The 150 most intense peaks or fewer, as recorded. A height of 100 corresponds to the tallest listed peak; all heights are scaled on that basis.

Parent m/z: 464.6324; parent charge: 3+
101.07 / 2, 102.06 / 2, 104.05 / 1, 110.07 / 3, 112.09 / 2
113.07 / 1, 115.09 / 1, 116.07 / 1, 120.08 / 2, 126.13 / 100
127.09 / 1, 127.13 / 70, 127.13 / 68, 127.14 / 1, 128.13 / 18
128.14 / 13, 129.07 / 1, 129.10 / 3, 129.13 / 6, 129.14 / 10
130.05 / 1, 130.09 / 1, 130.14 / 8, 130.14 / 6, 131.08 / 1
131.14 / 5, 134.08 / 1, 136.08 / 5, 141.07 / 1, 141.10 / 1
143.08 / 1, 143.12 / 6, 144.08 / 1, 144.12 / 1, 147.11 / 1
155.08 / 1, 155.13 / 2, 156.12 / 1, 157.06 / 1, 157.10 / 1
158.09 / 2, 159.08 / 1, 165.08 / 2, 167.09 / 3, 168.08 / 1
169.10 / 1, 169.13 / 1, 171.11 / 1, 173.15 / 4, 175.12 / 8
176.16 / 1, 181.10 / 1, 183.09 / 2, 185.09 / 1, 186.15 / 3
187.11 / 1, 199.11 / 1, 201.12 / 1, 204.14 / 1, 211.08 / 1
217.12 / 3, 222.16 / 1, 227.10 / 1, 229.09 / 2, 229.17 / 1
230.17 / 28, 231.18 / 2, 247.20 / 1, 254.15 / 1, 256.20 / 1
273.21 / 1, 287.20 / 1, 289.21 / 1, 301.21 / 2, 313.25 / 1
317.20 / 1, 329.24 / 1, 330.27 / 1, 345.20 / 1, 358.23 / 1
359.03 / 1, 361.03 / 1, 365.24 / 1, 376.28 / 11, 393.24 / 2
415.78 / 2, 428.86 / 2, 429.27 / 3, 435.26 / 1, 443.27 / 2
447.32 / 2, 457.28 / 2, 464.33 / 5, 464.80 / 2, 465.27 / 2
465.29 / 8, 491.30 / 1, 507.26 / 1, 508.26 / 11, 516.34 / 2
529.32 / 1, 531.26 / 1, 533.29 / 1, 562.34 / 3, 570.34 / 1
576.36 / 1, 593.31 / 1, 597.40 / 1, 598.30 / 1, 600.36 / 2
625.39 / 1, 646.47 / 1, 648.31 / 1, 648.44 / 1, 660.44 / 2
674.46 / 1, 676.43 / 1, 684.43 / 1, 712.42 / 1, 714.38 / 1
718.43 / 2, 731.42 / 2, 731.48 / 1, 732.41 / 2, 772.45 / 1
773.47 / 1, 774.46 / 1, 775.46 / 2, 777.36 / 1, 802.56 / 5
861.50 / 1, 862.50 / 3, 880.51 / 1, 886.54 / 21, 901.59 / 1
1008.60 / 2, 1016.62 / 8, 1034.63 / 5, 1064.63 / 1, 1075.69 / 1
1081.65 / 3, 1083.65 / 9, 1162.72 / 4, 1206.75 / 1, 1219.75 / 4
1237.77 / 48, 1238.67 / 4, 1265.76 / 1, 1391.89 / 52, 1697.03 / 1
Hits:
- [TMT6plex]-SK[TMT6plex]GVADK[TMT6plex] (fairly high, 90%)
PTMs: a TMT 6/10/11-plex tag on the N-terminus, a TMT 6/10/11-plex tag on K2 and a TMT 6/10/11-plex tag on K7; Elemental formula: C53[13C]12H113N12[15N]3O17; Monoisotopic mass: 1390.8752 Da; Precursor mass error: +0.1 ppm; Precursor neutral mass: 1390.875 Da; Order not fixed by the main ion series: none
Annotated peaks: reporter = 126.13, reporter = 127.13, reporter = 127.13, reporter = 128.13, reporter = 128.14, reporter = 129.13, reporter = 129.14, reporter = 130.14, reporter = 130.14, reporter = 131.14, intact tag = 230.17, intact tag iso1 = 231.18, a1 = 289.21, b1 = 317.20, y1 = 376.28, b4^2 = 415.78, y2 = 491.30, y3 = 562.34, a2 = 646.47, b2 = 674.46, y5 = 718.43, b3 = 731.48, b5 = 901.59, b6 = 1016.62, y6 = 1075.69, parent = 1391.89

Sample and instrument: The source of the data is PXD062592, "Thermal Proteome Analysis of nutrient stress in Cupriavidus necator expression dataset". Sample organism: Cupriavidus necator H16. Sample conditions: strain: H16; material: cells. The proteins were cleaved with trypsin. Data were collected on Q Exactive. Multiply charged fragments may be listed at their singly charged m/z, since the data were charge-deconvoluted.